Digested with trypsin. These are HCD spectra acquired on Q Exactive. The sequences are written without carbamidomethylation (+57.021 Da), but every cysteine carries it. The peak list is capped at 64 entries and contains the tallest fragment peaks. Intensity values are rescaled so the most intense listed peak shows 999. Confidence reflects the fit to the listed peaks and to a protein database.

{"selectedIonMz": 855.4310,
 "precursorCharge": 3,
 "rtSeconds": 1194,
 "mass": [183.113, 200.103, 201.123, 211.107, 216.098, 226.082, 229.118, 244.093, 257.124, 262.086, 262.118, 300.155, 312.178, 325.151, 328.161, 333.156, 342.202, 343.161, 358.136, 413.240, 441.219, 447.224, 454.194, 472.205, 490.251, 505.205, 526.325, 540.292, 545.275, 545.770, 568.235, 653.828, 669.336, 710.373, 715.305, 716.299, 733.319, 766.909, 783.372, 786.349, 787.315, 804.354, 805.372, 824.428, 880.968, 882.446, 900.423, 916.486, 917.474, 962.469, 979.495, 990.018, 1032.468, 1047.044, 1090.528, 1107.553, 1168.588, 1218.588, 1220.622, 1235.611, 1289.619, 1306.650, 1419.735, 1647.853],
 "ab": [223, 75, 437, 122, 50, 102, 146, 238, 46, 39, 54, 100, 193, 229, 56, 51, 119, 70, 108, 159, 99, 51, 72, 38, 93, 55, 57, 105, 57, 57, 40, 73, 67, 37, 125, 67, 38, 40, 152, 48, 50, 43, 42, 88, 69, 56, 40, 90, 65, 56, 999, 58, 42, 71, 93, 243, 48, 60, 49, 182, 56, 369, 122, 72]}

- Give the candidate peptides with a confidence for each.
  EVNENFAIDLIAQQPVNEVEHR
Confidence in the match: 99%

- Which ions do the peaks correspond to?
  y8 at 979.495 | a2 at 201.123 | y11 at 1306.650 | y9 at 1107.553 | internal NE at 244.093 | b3-H2O at 325.151 | y2 at 312.178 | y10 at 1235.611 | internal AIDL at 413.240 | y6 at 783.372 | b2 at 229.118 | b6-H2O at 715.305 | b2-H2O at 211.107 | y12 at 1419.735 | internal IDL at 342.202 | internal NEN at 358.136 | y4 at 540.292 | internal NE-H2O at 226.082 | internal AID at 300.155 | y3 at 441.219 | y8^2+ at 490.251 | y9-NH3 at 1090.528 | y16^2+ at 916.486 | y14^2+ at 824.428 | internal AQ at 200.103 | y11^2+ at 653.828 | b4-H2O at 454.194 | y14 at 1647.853 | y18^2+ at 1047.044 | b3 at 343.161 | y15^2+ at 880.968 | y5 at 669.336 | b6-NH3 at 716.299 | y10-NH3 at 1218.588 | y17^2+ at 990.018 | y9-NH3^2+ at 545.770 | y9-H2O^2+ at 545.275 | internal AQQ at 328.161 | y7 at 882.446 | y11-NH3 at 1289.619 | y8-NH3 at 962.469 | internal NENF at 505.205 | internal NF at 262.118 | internal NFA at 333.156 | internal FAID at 447.224 | internal NE-CO at 216.098 | b7-H2O at 786.349 | y20^2+ at 1168.588 | internal QQ at 257.124 | b7 at 804.354 | b9 at 1032.468 | y13^2+ at 766.909 | b5-H2O at 568.235 | b4 at 472.205 | b6 at 733.319 | y12^2+ at 710.373